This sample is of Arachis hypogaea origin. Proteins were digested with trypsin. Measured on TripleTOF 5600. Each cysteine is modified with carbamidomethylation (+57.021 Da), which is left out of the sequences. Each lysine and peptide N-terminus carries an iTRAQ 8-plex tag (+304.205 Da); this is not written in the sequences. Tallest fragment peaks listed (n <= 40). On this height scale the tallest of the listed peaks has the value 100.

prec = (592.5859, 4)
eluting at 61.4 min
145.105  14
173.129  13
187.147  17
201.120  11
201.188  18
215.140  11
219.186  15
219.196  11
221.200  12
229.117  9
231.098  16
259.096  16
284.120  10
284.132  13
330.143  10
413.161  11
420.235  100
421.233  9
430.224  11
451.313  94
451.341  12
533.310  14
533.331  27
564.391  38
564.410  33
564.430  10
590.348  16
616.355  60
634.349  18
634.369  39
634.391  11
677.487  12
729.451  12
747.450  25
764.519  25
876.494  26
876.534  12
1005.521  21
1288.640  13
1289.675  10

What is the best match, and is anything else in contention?
1. DLTLEEAETIALSILK [99%]

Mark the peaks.
y1 451.313; y2 564.410; y3 677.487; y4 764.519; b1 420.235; b2 533.331; b3 634.369; b4 747.450; b5 876.494; b6 1005.521; b3-H2O 616.355; b4-H2O 729.451; b9-H2O 1288.640; internal LT 215.140; internal ET 231.098

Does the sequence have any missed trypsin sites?
It has none.

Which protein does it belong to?
Proteasome alpha-type subunits domain-containing protein (Ahy_B09g099764, A0A444XVQ8), residues 304 to 319 (not unique: other genes encoding it, 1).

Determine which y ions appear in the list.
y1, y2, y3 and y4.

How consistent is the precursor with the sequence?
The deviation from the calculated m/z of 592.6015 is -26.4 ppm.